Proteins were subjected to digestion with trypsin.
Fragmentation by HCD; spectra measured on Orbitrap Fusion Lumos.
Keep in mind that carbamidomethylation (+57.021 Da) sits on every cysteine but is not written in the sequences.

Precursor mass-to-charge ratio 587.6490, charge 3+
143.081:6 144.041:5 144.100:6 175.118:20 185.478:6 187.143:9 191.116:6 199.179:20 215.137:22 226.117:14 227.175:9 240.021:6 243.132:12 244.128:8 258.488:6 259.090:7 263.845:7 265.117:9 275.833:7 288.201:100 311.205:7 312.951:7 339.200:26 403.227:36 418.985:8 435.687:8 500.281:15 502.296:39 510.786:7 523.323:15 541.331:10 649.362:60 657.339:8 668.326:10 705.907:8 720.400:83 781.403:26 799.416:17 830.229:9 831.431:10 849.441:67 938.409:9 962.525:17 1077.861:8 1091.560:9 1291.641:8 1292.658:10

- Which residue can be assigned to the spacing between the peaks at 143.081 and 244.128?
  The separation is 101.047, consistent with threonine (T) at residue mass 101.048.

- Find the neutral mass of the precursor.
  It comes to 1759.925 Da, via (m/z − 1.00728) × 3.

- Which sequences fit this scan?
  AATILAEQ(+0.98)LEAFVDLR
Probability: 98%

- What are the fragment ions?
  175.118 [y1]; 288.201 [y2]; 403.227 [y3]; 502.296 [y4]; 649.362 [y5]; 720.400 [y6]; 849.441 [y7]; 962.525 [y8]; 1091.560 [y9]; 1291.641 [y11]; 143.081 [b2]; 244.128 [b3]; 541.331 [b6]; 799.416 [b8]; 831.431 [y7-18]; 226.117 [b3-18]; 339.200 [b4-18]; 523.323 [b6-18]; 781.403 [b8-18]; 187.143 [internal-TI-28]; 199.179 [internal-IL-28]; 215.137 [internal-TI]; 227.175 [internal-IL]; 243.132 [internal-Q(+0.98)L]; 259.090 [internal-EQ(+0.98)]

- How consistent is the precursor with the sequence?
  The error is -5.9 ppm relative to the theoretical m/z of 587.6525.